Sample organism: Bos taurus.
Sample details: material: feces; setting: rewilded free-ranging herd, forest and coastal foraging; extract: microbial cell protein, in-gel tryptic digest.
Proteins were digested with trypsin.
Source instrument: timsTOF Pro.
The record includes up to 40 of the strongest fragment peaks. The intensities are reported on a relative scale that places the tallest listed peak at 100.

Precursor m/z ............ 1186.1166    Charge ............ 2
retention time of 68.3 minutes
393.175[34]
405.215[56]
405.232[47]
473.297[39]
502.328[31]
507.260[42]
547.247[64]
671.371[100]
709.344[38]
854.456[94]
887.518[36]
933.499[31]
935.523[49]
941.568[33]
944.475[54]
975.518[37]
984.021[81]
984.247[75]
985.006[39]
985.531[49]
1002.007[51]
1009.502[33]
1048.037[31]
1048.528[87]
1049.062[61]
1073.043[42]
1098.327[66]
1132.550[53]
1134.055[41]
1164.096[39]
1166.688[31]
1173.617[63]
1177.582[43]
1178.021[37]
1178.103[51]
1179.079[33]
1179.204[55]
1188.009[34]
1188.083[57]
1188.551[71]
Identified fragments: 393.175 (int(YQT)), 405.215 (b3), 671.371 (y6), 933.499 (y17^2+), 944.475 (b8), 975.518 (y18-17^2+), 984.021 (y18^2+), 1048.037 (y19^2+), 1177.582 (precursor-17^2+)
Best hit: LYQTPNNIDIW(+15.99)IGGVAEPLNK
Confidence: 0.25